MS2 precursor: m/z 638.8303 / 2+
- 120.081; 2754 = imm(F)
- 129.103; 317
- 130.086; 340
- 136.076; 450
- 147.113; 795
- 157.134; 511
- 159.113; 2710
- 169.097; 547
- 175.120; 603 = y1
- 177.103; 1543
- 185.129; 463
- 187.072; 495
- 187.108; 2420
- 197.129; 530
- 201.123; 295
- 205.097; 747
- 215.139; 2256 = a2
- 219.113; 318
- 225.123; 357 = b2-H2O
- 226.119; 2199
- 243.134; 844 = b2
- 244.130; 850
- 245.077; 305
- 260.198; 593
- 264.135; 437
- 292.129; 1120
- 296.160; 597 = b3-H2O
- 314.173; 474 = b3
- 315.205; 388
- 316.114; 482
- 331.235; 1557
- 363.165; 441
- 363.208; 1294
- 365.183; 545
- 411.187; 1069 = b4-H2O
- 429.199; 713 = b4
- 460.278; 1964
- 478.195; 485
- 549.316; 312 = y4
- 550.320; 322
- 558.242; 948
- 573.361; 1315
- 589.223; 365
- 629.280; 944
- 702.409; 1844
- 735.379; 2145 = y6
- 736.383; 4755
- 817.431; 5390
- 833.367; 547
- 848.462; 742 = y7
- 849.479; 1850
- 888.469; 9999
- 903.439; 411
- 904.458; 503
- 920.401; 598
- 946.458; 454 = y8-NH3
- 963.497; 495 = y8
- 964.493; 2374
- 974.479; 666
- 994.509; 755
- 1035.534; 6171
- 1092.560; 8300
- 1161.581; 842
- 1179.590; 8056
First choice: ELADIGENFIR
Chance of being right: 0.90
PTMs: none
Elemental formula: C56H89N15O19
Monoisotopic mass: 1275.6459 Da
Share of listed intensity explained: 14%
Species: Trichoplusia ni
Order not shown by the fragments: E1-L2, G6-E7, N8-I10

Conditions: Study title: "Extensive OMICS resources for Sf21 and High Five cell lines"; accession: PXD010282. The study covers Spodoptera frugiperda and Trichoplusia ni. Sample conditions: strain: High Five; material: cells; extract: tryptic peptides, high pH reversed-phase prefractionated; method: MaxQuant Andromeda peak list, HCD FTMS. Protease for the digest: trypsin. These are deconvoluted peaks, so an ion of higher charge, the precursor included, can appear at its 1+ m/z.